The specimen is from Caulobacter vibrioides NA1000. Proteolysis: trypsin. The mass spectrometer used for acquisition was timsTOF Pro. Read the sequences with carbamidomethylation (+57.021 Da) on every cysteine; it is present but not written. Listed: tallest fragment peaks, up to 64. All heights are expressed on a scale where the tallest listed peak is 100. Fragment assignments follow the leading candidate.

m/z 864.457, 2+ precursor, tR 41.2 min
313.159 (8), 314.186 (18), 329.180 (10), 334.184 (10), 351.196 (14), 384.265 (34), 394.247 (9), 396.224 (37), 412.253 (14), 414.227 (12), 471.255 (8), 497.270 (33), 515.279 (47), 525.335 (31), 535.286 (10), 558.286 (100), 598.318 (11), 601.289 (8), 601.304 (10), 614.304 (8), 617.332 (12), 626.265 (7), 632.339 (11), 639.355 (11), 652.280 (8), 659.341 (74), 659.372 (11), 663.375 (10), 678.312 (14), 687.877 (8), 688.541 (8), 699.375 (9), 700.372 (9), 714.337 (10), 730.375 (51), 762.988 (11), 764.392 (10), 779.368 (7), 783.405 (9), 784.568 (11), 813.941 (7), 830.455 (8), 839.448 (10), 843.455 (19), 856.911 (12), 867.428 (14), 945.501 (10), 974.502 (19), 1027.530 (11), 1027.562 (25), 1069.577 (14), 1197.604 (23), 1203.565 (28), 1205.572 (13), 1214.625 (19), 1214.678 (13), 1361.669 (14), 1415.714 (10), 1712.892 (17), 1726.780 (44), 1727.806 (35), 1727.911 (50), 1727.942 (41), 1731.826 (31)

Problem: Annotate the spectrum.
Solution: 558.286 y6 | 659.341 y7 | 730.375 y8 | 843.455 y9 | 974.502 y10 | 1203.565 y12 | 1415.714 y14 | 412.253 b4 | 525.335 b5 | 1069.577 b10 | 394.247 b4-H2O | 867.428 b8-H2O

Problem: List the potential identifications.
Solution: IAQVLNDMLATPGAEGK
Probability: 0.99
Next best: none found